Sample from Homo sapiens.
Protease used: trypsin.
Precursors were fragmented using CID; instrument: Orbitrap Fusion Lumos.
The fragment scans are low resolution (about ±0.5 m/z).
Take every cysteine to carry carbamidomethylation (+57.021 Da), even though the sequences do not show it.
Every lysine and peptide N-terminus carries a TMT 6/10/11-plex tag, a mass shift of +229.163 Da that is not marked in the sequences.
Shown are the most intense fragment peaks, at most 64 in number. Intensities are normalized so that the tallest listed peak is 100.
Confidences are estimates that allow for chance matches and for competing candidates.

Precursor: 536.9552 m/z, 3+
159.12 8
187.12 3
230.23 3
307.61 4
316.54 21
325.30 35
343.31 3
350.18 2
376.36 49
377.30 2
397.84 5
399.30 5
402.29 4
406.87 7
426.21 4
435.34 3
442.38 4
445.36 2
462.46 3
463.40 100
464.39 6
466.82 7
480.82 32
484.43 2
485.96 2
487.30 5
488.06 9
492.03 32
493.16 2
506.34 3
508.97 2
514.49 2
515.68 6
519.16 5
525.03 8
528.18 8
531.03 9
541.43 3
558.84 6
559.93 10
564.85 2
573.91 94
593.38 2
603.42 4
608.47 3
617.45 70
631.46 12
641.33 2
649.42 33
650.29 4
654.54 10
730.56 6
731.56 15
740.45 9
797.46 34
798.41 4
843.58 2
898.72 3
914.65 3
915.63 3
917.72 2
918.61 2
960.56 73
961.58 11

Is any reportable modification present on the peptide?
No, none to report.

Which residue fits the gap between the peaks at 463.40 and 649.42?
Here the gap is 186.02, a match for tryptophan (W) with its residue mass of 186.08.

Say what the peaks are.
376.36 -> y1 +K, 463.40 -> y2 +S, 649.42 -> y3 +W, 325.30 -> y3^2, 406.87 -> y4^2 +Y, 435.34 -> y5^2 +G, 506.34 -> b2 +EF, 593.38 -> b3 +S, 740.45 -> b4 +F, 797.46 -> b5 +G, 399.30 -> b5^2, 960.56 -> b6 +Y, 480.82 -> b6^2, 573.91 -> b7^2 +W, 617.45 -> b8^2 +S, 631.46 -> y3-H2O, 564.85 -> b7-H2O^2, 531.03 -> parent-H2O^3, 159.12 -> Imm-W, 377.30 -> y1 iso1, 464.39 -> y2 iso1, 650.29 -> y3 iso1, 798.41 -> b5 iso1, 961.58 -> b6 iso1

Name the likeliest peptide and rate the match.
EFSFGYWSK (prob. 0.99)

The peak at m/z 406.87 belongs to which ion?
The signal at m/z 406.87 corresponds to y4^2, namely the last 4 residues (YWSK), charge 2+.

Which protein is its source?
Coiled-coil domain-containing protein 174 (CCDC174, Q6PII3), residues 369 to 377.